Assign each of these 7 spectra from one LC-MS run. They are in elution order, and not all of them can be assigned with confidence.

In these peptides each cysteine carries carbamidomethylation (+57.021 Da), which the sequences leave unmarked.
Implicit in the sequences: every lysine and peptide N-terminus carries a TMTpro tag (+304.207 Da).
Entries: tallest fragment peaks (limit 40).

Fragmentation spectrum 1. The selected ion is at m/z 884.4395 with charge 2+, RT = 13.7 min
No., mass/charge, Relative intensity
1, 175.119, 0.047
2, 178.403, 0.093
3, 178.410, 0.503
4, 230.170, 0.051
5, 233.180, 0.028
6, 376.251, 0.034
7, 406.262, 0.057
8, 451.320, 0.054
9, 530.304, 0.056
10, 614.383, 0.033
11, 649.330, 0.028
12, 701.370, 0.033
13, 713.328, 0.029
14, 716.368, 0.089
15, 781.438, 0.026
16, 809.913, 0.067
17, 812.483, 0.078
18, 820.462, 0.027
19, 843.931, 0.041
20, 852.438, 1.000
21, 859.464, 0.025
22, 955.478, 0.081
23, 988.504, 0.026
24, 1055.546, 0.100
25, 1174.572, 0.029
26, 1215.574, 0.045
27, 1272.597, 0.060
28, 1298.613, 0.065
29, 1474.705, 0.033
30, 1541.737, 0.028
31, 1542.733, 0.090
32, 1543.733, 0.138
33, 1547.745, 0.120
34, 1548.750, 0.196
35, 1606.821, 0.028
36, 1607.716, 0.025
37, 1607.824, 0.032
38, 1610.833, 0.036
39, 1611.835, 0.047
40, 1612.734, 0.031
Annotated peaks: 175.119 is y1; 530.304 is y5; 716.368 is y7; 1055.546 is y10; 1215.574 is y11; 406.262 is b1; 713.328 is b3; 1298.613 is y12-CH4SO; 649.330 is b3-CH4SO; 859.464 is b5-CH4SO; 988.504 is b6-CH4SO; 1174.572 is b8-CH4SO; 852.438 is p-CH4SO(2+)
Interpretation: TM[+15.9949]CPIEGEGNIAR, 90%
Calculated mass: 1766.8616 Da
Matched intensity: 44%
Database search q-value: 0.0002
Taxon: Homo sapiens
Stretches of unproven order: P4-E6, G7-E8, G9-A12

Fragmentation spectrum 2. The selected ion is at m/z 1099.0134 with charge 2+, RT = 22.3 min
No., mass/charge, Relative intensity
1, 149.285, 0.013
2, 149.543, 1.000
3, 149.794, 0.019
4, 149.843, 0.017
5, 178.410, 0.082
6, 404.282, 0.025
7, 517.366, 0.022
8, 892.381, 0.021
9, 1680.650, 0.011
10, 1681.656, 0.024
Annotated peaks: 892.381 is y7; 1680.650 is y15; 404.282 is b1; 517.366 is b2
Interpretation: VLPANCGSSDGCEELER, 60%

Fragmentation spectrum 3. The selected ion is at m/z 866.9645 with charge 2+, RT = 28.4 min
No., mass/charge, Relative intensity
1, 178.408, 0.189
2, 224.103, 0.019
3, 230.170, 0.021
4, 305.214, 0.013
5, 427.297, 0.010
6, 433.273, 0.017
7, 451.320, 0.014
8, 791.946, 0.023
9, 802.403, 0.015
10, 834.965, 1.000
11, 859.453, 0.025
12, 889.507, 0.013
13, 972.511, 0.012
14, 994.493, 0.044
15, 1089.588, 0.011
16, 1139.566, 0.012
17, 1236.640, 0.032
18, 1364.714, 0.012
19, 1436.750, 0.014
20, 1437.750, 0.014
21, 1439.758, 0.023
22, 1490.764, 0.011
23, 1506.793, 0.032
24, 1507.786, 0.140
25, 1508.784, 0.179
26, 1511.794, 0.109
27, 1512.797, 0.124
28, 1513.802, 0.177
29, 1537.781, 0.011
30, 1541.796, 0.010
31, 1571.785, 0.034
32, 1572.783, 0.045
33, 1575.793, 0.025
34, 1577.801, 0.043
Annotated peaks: 451.320 is y1; 433.273 is b1; 802.403 is b4; 1089.588 is y7-CH4SO; 834.965 is p-CH4SO(2+); 305.214 is intact tag
Interpretation: QFAEM[+15.9949]YVAK + a sodium ion in place of a proton (+21.982 Da) (site open), 40%

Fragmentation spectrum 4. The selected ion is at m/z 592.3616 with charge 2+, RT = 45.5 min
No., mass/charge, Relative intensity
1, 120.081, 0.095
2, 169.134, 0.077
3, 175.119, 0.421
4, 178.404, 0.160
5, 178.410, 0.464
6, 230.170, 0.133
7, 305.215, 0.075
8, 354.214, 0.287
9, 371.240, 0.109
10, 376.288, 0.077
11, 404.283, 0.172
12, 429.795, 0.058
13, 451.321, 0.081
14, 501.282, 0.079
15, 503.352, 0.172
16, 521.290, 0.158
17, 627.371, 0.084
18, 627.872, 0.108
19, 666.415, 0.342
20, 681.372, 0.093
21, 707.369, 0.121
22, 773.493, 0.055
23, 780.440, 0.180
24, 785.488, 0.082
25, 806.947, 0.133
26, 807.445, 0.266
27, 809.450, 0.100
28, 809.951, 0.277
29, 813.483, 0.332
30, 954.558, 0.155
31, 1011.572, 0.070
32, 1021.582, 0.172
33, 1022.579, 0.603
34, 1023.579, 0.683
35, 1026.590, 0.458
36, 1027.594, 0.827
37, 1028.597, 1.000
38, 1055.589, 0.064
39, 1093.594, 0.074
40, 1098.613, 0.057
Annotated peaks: 175.119 is y1; 371.240 is y3; 681.372 is y5; 780.440 is y6; 404.283 is b1; 503.352 is b2; 666.415 is b3; 813.483 is b4; 354.214 is y3-NH3; 501.282 is y4-NH3; 376.288 is a1; 785.488 is a4; 120.081 is immonium F; 305.215 is intact tag
Interpretation: VVYFPVR, 98%
Calculated mass: 1182.7086 Da
Matched intensity: 28%
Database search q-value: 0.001
Taxon: Homo sapiens
Stretches of unproven order: P5-V6

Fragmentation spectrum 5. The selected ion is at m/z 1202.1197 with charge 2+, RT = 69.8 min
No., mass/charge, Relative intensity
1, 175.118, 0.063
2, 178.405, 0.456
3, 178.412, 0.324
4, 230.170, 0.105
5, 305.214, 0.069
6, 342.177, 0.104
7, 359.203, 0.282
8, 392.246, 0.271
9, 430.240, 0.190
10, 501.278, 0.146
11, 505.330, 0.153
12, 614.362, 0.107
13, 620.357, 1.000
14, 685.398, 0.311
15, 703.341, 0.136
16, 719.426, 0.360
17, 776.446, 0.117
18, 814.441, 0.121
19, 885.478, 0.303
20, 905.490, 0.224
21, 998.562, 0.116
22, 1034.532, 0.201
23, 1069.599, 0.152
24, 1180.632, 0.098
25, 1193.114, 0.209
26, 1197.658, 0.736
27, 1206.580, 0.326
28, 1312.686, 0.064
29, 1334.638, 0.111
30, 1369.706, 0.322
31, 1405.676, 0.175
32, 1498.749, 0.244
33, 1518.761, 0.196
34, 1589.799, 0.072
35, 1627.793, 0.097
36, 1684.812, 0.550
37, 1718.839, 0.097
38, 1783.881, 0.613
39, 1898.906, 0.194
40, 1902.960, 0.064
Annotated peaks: 175.118 is y1; 359.203 is y3; 430.240 is y4; 501.278 is y5; 614.362 is y6; 685.398 is y7; 814.441 is y8; 885.478 is y9; 998.562 is y10; 1069.599 is y11; 1197.658 is y12; 1312.686 is y13; 1369.706 is y14; 1498.749 is y15; 1627.793 is y16; 1684.812 is y17; 1783.881 is y18; 1898.906 is y19; 392.246 is b1; 505.330 is b2; 620.357 is b3; 719.426 is b4; 776.446 is b5; 905.490 is b6; 1034.532 is b7; 1206.580 is b9; 1334.638 is b10; 1405.676 is b11; 1518.761 is b12; 1589.799 is b13; 1718.839 is b14; 1902.960 is b16; 342.177 is y3-NH3; 1180.632 is y12-NH3; 1193.114 is p-H2O(2+); 305.214 is intact tag
Interpretation: SLDVGEEGDQAIAEALAAPSR, 99%
Calculated mass: 2402.2250 Da
Matched intensity: 89%
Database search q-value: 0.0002
Taxon: Homo sapiens
Stretches of unproven order: P19-S20

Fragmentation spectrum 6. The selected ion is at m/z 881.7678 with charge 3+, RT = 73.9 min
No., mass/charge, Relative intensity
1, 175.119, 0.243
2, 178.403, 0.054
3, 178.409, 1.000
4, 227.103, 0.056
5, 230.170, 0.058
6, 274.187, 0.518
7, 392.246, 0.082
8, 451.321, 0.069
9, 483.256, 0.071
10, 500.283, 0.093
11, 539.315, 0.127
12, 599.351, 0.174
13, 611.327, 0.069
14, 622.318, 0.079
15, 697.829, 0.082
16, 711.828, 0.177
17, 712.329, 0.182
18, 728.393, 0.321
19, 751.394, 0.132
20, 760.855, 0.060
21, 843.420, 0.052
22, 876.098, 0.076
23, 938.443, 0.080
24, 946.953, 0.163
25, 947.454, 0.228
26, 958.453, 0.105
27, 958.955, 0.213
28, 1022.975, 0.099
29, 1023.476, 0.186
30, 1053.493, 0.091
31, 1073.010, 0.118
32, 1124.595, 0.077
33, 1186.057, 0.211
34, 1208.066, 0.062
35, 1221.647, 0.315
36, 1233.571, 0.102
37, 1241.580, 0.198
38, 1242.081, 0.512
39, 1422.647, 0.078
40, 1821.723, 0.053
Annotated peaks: 175.119 is y1; 274.187 is y2; 500.283 is y4; 599.351 is y5; 728.393 is y6; 843.420 is y7; 1124.595 is y10; 1221.647 is y11; 611.327 is y11(2+); 946.953 is y17(2+); 392.246 is b1; 539.315 is b2; 751.394 is b4; 1422.647 is b10; 483.256 is y4-NH3; 938.443 is y17-NH3(2+); 876.098 is p-NH3(3+); 227.103 is int. PE; 947.454 is y17(2+) iso1
Interpretation: SFPDQFSTGEPPALDEVPEVR with a sodium ion in place of a proton (+21.982 Da); the site is not settled, 90%
Taxon: Homo sapiens

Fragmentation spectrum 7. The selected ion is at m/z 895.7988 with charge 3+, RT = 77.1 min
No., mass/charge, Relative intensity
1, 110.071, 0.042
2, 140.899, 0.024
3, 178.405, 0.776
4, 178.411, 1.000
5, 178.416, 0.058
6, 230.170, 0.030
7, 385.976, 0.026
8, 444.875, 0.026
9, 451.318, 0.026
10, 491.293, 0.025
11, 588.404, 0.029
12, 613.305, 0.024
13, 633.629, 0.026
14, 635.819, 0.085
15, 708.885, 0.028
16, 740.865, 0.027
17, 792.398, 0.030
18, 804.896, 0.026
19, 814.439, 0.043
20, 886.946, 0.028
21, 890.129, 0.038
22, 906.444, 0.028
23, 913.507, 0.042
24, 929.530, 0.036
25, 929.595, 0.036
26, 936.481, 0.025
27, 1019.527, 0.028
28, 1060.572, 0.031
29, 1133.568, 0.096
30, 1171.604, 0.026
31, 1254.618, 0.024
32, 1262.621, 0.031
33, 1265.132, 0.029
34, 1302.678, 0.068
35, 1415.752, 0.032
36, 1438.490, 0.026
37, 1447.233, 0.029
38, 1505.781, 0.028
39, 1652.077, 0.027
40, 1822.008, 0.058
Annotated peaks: 451.318 is y1; 814.439 is y4; 913.507 is y5; 1060.572 is y6; 1302.678 is y8; 1415.752 is y9; 491.293 is b1; 792.398 is b3; 906.444 is b4; 1019.527 is b5; 1133.568 is b6; 635.819 is b7(2+); 886.946 is b11(2+); 936.481 is b12(2+); 1171.604 is y7-NH3; 740.865 is b9-NH3(2+); 804.896 is b10-NH3(2+); 890.129 is p-NH3(3+); 110.071 is immonium H
Interpretation: WWDNLNHLNQFVD[-18.0106]HEK, 60%; else WWDNLNHLNQFVDHE[-18.0106]K, 30%
Too few site-determining ions to place the modification firmly.
Taxon: Homo sapiens

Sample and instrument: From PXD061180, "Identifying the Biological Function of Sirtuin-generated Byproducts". Biological source: Homo sapiens. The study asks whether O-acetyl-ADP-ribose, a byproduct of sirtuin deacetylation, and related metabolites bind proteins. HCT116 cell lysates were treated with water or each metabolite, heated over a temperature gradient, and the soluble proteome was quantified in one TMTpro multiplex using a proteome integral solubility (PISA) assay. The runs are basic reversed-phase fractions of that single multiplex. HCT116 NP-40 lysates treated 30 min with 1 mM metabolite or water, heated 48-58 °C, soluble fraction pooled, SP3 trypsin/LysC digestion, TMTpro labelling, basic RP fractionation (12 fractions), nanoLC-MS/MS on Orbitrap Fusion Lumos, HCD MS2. Sample conditions: strain: HCT116; material: cell lysate; extract: soluble fraction after 48-58 °C heat gradient; multiplexed treatments: water control, O-acetyl-ADP-ribose, ADP-ribose, nicotinamide, NAD, AMP (1 mM each). Enzyme: trypsin. Spectra from Orbitrap Fusion Lumos, fragmentation method HCD.